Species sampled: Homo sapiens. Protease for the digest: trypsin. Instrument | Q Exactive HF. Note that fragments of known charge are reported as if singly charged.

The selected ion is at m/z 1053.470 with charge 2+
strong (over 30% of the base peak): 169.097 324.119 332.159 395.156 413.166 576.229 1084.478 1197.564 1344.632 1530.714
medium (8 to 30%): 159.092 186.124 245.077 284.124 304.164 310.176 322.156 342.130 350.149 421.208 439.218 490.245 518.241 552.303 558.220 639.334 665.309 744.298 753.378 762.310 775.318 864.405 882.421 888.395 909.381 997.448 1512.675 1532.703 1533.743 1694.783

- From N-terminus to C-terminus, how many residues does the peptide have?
  A total of 17 residues.

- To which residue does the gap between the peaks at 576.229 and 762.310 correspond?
  The distance between the peaks is 186.081, which fits the residue mass of tryptophan (W), 186.079.

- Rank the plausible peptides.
  EDPAYWFLSDENSLEYK, 0.99

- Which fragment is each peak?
  159.092 -> imm. W | 169.097 -> int(PA) | 245.077 -> b2 | 284.124 -> int(DPA) | 310.176 -> y2 | 322.156 -> int(YW-CO) | 324.119 -> b3-H2O | 332.159 -> int(PAY) | 342.130 -> b3 | 350.149 -> int(YW) | 395.156 -> b4-H2O | 413.166 -> b4 | 421.208 -> y3-H2O | 439.218 -> y3 | 518.241 -> int(PAYW) | 552.303 -> y4 | 558.220 -> b5-H2O | 576.229 -> b5 | 639.334 -> y5 | 665.309 -> int(PAYWF) | 744.298 -> b6-H2O | 753.378 -> y6 | 762.310 -> b6 | 864.405 -> y7-H2O | 882.421 -> y7 | 909.381 -> b7 | 997.448 -> y8 | 1084.478 -> y9 | 1197.564 -> y10 | 1344.632 -> y11 | 1530.714 -> y12

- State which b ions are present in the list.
  b2, b3, b4, b5, b6 and b7.

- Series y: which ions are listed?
  y2, y3, y4, y5, y6, y7, y8, y9, y10, y11 and y12.

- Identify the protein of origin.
  SURP and G-patch domain-containing protein 2 (SUGP2, Q8IX01), residues 612 to 628.

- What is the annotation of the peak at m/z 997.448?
  The ion y8 gives the peak at m/z 997.448; it corresponds to the last 8 residues (DENSLEYK), charge 1+.